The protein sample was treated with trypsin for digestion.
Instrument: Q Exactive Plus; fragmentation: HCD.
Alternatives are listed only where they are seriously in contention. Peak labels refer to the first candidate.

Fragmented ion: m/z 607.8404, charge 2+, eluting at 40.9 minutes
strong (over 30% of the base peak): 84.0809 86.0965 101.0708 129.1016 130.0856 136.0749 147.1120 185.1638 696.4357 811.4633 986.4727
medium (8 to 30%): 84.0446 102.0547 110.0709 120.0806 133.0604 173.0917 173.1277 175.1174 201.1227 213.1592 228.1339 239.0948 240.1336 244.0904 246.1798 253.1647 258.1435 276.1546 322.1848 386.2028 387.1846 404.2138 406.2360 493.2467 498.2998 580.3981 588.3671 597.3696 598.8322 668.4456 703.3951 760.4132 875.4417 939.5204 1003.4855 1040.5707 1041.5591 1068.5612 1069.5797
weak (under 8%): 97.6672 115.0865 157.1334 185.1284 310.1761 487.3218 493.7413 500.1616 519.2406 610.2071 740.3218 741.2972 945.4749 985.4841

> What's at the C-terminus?
Lysine [K].

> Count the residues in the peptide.
The peptide is 10 residues long.

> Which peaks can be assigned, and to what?
84.0446 (imm(E-H2O)); 84.0809 (imm(K-NH3)); 86.0965 (imm(L/I)); 101.0708 (imm(Q)); 102.0547 (imm(E)); 129.1016 (y_1-H2O); 130.0856 (y_1-NH3); 147.1120 (y_1); 244.0904 (int. DQ); 253.1647 (b_2-NH3); 258.1435 (y_2-H2O); 276.1546 (y_2); 386.2028 (y_3-H2O); 387.1846 (y_3-NH3); 404.2138 (y_3); 406.2360 (b_7^2+); 498.2998 (b_4); 519.2406 (y_4); 597.3696 (b_5); 598.8322 (precursor-H2O^2+); 668.4456 (a_6); 696.4357 (b_6); 811.4633 (b_7); 939.5204 (b_8); 945.4749 (y_8); 1040.5707 (a_9); 1068.5612 (b_9)

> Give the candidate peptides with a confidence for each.
LRVEVVDQEK
Conf.: 99%